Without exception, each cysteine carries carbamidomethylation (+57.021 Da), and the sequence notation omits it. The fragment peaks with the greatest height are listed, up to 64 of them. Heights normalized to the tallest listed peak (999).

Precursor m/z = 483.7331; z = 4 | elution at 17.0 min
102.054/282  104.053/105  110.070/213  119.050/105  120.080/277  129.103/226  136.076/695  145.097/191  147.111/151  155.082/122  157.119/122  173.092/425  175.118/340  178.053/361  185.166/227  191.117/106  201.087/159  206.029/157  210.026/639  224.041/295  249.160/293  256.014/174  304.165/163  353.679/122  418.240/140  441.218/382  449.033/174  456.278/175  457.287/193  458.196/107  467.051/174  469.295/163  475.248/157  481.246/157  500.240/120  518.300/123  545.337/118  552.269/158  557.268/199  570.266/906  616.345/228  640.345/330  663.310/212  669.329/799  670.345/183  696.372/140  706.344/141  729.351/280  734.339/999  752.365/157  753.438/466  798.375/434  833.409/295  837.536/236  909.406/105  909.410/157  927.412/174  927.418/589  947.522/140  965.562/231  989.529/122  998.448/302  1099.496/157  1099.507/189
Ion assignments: y1 +R at 175.118 | y2 +E at 304.165 | y3 +H at 441.218 | y4 +E at 570.266 | y5 +V at 669.329 | y6 +E at 798.375 | y7 +E at 927.418 | y8 +A at 998.448 | y9 +T at 1099.507 | b5 at 663.310 | b6 +A at 734.339 | b7 +V at 833.409 | y7-H2O at 909.406 | a2 at 249.160 | int TA-CO at 145.097 | int TA-H2O at 155.082 | int TA at 173.092 | int AE at 201.087 | int DRDA at 458.196 | Imm-E at 102.054 | Imm-H at 110.070 | Imm-Y at 136.076
Peptide matches:
* YIDRDAVTAEEVEHER (high, 99%)
Modifications: none
Elemental formula: C81H126N24O31
Theoretical neutral mass: 1930.9021 Da
Precursor mass error: +0.6 ppm
Intensity explained: 50%
Cleavages seen: 11 of 15
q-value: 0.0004
Source protein: Elongation factor Ts (tsf, Q6HEY9)
Protein positions: 191-206
Organism: Bacillus thuringiensis
Order not fixed by the main ion series: Y1-D5

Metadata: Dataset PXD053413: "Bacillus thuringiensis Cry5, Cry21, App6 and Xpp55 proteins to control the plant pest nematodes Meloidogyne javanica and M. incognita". Origin (species): Bacillus thuringiensis. The peptides come from proteins digested with trypsin. The instrument in this experiment was TripleTOF 6600.